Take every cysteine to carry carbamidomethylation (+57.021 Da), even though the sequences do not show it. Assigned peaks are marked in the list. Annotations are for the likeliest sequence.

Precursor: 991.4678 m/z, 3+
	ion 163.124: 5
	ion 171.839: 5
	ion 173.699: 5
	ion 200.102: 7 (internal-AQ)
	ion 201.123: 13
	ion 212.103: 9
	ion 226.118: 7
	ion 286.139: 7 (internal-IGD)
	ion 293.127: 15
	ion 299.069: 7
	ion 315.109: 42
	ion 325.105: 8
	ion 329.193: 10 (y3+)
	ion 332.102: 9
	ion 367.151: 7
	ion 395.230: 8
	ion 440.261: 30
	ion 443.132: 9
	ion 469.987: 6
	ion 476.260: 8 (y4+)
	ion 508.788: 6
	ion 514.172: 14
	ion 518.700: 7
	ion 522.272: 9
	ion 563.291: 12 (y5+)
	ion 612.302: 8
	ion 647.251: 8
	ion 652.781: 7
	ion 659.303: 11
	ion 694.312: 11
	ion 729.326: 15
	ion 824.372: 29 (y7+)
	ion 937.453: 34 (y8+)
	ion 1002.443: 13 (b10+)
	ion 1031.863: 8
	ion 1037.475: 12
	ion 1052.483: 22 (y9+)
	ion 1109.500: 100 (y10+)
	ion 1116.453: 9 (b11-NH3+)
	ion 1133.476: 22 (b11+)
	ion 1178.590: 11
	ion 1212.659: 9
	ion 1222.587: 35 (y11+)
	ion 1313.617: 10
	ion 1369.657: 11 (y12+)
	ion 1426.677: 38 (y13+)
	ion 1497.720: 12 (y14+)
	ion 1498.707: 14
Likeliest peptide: IAQEGDVSDSMLASAAGFIGDLCTSFGPR, probability 90%
Calculated monoisotopic mass: 2971.3692 Da
Intensity explained: 52%
Backbone bonds with an ion: 13 of 28
Protein match: Importin subunit beta (Fs(2)Ket, O18388)
Protein positions: 810-838

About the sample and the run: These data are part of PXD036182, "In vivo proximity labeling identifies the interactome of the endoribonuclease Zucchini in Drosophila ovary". The sample originates from Drosophila melanogaster. Recorded for this sample: material: ovary; extract: streptavidin-enriched biotinylated peptides. The peptides result from digestion with trypsin. MS instrument: Orbitrap Eclipse | fragmentation: HCD.